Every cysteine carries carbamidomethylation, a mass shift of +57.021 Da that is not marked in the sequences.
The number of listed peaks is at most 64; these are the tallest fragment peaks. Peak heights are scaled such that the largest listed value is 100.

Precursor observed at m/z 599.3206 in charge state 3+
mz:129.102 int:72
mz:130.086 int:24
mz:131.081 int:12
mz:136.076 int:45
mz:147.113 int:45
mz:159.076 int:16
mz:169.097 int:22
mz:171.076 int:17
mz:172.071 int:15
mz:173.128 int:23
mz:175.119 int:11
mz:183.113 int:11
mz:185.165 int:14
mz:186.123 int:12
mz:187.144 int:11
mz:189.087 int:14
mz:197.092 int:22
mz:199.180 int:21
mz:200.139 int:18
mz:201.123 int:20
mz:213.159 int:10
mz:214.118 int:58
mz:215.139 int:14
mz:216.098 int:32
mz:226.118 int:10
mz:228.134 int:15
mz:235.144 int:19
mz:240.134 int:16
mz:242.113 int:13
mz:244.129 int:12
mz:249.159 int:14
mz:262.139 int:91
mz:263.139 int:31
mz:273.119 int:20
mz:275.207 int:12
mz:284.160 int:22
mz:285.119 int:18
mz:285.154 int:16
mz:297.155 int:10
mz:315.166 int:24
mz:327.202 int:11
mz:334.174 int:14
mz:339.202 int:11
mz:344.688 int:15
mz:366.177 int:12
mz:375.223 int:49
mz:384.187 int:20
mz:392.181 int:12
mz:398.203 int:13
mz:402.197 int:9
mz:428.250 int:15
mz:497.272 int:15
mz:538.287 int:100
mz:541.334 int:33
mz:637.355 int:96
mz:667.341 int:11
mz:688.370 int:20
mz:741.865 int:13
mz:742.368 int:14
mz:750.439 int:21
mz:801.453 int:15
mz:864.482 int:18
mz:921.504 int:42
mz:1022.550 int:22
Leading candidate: VNTSITSATGNIVYLDK
Confidence: 0.99
Close rivals: nothing close
Chemical formula: C78H130N20O28
Theoretical neutral mass: 1794.9363 Da
Explained intensity: 77%
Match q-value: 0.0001
Assigned peaks:
129.10 y1-H2O
130.09 y1-NH3
131.08 internal SA-CO
136.08 Y immonium
147.11 y1
159.08 internal SA
171.08 internal TS-H2O
172.07 internal GN
173.13 internal SI-CO
183.11 internal SI-H2O
185.17 internal IV-CO
186.12 a2
187.14 internal IT-CO
189.09 internal TS
197.09 b2-NH3
200.14 internal NI-CO
201.12 internal SI
213.16 internal IV
214.12 b2
215.14 internal IT
216.10 internal NT
228.13 internal NI
235.14 internal VY-CO
244.13 y2-H2O
262.14 y2
263.14 internal VY
273.12 internal TGN
285.15 internal GNI
297.16 b3-H2O
315.17 b3
327.20 internal NIV
375.22 y3
384.19 b4-H2O
392.18 internal YLD
402.20 b4
497.27 b5-H2O
538.29 y4
637.36 y5
750.44 y6
864.48 y7
921.50 y8
1022.55 y9

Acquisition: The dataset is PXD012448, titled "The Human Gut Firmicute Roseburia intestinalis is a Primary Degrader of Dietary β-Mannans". Sampled organism(s): Roseburia intestinalis L1-82. The study asks how the gut Firmicute Roseburia intestinalis degrades dietary β-mannans. Cultures grown on YCFA with glucose or acetylated galactoglucomannan (AcGGM) as sole carbon source were compared by label-free proteomics of gel-fractionated proteins. Sample details: strain: L1-82; genome: PRJNA30005; medium: YCFA with 0.5% glucose; time: mid-exponential phase. Enzymatic digestion was performed using trypsin. The measurements used Q Exactive as the mass spectrometer and HCD for fragmentation.